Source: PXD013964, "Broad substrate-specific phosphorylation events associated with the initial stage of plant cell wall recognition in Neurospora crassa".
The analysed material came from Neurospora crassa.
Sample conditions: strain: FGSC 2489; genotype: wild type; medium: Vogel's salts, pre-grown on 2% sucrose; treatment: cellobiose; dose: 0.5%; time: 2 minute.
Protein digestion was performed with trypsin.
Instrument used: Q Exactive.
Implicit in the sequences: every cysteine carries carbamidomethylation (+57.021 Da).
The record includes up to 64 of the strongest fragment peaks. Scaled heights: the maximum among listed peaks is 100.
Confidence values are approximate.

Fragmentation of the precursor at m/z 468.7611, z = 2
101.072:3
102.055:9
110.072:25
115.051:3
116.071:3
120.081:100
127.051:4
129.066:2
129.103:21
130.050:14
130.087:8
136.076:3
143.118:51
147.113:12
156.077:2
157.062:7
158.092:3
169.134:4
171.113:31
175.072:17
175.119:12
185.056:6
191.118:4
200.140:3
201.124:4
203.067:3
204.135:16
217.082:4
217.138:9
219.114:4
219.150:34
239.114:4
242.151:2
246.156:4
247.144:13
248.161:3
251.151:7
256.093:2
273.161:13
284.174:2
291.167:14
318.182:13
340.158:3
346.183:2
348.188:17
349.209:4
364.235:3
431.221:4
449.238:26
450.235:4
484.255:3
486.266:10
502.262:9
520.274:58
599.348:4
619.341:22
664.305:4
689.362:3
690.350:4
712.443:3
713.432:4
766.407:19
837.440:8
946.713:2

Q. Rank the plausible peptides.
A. VAFVATGSGK
Confidence in the match: 0.99

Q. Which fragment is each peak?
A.
- 120.081: F immonium
- 129.103: y1-H2O
- 130.087: y1-NH3
- 143.118: a2
- 147.113: y1
- 171.113: b2
- 191.118: int(AF-CO)
- 204.135: y2
- 219.114: int(AF)
- 219.150: int(FV-CO)
- 247.144: int(FV)
- 291.167: y3
- 318.182: b3
- 348.188: y4
- 431.221: y5-H2O
- 449.238: y5
- 502.262: y6-H2O
- 520.274: y6
- 619.341: y7
- 766.407: y8
- 837.440: y9

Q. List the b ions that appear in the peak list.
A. b2 and b3.

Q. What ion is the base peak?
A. m/z 120.081 corresponds to F immonium, i.e. the immonium ion of phenylalanine.

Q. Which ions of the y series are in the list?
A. y1, y2, y3, y4, y5, y6, y7, y8 and y9.

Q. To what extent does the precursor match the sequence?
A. The calculated m/z comes out at 468.7611, for an error of 0.0 ppm.